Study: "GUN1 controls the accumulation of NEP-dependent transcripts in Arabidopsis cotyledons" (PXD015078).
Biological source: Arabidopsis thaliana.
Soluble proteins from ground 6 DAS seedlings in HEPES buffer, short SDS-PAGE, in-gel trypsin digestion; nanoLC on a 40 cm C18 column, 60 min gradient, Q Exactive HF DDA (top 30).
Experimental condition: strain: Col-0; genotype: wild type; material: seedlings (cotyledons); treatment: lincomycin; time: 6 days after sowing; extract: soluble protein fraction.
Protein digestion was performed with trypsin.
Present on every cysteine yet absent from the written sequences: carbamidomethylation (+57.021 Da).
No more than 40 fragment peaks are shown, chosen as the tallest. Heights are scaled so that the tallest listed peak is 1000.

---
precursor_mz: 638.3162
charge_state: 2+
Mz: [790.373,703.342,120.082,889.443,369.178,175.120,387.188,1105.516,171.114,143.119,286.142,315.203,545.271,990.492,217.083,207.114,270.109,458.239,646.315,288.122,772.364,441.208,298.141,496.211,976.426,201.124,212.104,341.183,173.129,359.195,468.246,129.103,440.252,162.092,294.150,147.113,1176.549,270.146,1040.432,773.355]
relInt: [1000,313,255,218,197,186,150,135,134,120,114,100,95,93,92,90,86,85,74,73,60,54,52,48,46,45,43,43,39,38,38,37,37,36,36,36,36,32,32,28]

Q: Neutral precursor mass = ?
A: The expression (m/z − 1.00728) × 2 evaluates to 1274.618 Da.

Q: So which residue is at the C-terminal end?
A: R, arginine.

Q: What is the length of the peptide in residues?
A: It contains 13 residues.

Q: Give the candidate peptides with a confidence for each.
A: VADTVSGTSPADR, 0.99

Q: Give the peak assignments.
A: 790.373 [y8], 703.342 [y7], 889.443 [y9], 369.178 [b4-H2O], 175.120 [y1], 387.188 [b4], 1105.516 [y11], 171.114 [b2], 143.119 [a2], 286.142 [b3], 545.271 [y5], 990.492 [y10], 217.083 [int. DT], 270.109 [int. ADT-H2O], 458.239 [y4], 646.315 [y6], 288.122 [int. ADT], 772.364 [y8-H2O], 441.208 [y4-NH3], 201.124 [int. TV], 173.129 [int. TV-CO], 359.195 [a4], 468.246 [b5-H2O], 1176.549 [y12]

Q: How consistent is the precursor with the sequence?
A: The deviation from the calculated m/z of 638.3124 is +5.9 ppm.

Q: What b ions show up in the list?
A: b2, b3 and b4.